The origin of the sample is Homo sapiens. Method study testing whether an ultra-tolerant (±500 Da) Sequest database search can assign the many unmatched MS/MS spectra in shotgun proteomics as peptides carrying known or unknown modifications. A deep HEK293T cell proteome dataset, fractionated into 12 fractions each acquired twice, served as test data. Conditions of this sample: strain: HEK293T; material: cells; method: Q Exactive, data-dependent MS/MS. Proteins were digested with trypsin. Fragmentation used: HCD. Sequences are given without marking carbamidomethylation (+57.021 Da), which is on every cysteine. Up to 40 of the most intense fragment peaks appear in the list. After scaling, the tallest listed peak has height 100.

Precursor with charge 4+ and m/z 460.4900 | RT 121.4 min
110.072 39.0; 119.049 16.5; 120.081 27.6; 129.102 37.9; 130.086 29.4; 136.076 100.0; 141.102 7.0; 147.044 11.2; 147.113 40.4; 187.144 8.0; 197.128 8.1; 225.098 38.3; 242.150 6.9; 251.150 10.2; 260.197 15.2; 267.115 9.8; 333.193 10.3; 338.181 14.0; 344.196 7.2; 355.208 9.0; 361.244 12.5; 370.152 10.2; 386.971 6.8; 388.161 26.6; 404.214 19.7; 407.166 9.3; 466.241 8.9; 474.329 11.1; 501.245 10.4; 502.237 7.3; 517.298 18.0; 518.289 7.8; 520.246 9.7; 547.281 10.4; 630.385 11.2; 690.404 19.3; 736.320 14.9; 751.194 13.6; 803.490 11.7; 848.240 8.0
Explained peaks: 147.113 [y1 +K], 260.197 [y2 +L], 361.244 [y3 +T], 474.329 [y4 +I], 690.404 [y6 +TD], 803.490 [y7 +L], 388.161 [b3 +YSH], 501.245 [b4 +L], 129.102 [y1-18], 130.086 [y1-17], 370.152 [b3-18], 225.098 [internal SH], 242.150 [internal LQ], 251.150 [internal HL], 338.181 [internal SHL], 407.166 [internal PGDH], 466.241 [internal SHLQ], 110.072 [imm. H], 136.076 [imm. Y]
Call: YSHLQPGDHLTDITLK via the M+1 peak - moderate; YSHLQ[Deamidated]PGDHLTDITLK - very low
Species: Homo sapiens
Precursor neutral mass: 1837.931 Da (M+1 peak)